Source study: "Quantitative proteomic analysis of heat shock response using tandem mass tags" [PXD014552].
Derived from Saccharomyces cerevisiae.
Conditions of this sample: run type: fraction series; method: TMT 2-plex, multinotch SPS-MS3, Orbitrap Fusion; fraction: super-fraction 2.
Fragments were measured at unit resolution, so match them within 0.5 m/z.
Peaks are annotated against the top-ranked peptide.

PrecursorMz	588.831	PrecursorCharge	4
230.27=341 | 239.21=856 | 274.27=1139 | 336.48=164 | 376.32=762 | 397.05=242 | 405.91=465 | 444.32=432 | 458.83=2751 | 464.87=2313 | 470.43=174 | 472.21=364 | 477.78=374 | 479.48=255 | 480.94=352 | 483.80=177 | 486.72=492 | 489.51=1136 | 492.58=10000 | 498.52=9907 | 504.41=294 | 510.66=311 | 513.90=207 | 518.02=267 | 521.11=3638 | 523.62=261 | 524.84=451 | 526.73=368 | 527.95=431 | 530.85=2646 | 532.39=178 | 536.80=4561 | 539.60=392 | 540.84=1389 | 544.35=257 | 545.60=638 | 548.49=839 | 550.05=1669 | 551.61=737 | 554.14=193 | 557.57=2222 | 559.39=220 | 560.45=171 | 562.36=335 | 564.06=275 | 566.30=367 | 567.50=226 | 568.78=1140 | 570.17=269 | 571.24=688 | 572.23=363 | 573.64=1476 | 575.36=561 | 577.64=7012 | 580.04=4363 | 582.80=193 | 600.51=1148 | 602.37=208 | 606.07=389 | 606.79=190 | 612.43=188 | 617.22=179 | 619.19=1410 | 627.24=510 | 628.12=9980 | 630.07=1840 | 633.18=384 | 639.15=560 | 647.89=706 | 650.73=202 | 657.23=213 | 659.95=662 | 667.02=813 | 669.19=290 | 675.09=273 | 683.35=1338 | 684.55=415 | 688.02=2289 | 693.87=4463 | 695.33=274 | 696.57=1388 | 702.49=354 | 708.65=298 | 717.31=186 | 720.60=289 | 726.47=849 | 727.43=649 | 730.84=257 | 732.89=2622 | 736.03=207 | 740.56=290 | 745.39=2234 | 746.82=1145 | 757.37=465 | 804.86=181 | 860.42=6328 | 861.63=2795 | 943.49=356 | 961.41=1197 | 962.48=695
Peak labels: 628.12 y6++; 498.52 y8+++; 577.64 y5++; 860.42 b5; 536.80 y9+++; 521.11 y4++; 464.87 y7+++; 745.39 b4; 557.57 b10+++; 550.05 b7++; 540.84 b7-H2O++; 696.57 y7++; 683.35 y3; 961.41 b6; 600.51 b8++; 746.82 y8++; 376.32 y1; 962.48 b6 isotope; 444.32 b2; 684.55 y3 isotope; 943.49 b6-H2O; 602.37 a3
Peptide candidates:
* (tmt)-TLWDDTHTIK(tmt)FC(cam)K(tmt) (0.99)
Mods: a TMT 6/10/11-plex tag on the N-terminus, a TMT 6/10/11-plex tag on K10, carbamidomethylation on C12 and a TMT 6/10/11-plex tag on K13 | Molecular formula: C99[13C]12H173N22[15N]3O28S | Bond coverage: 9 of 12 | Protein match: Ubiquitin fusion degradation protein 4 (UFD4, P33202) | Position in protein: 944-956 | Protein's organism: Saccharomyces cerevisiae | Observed mass: 2351.295 Da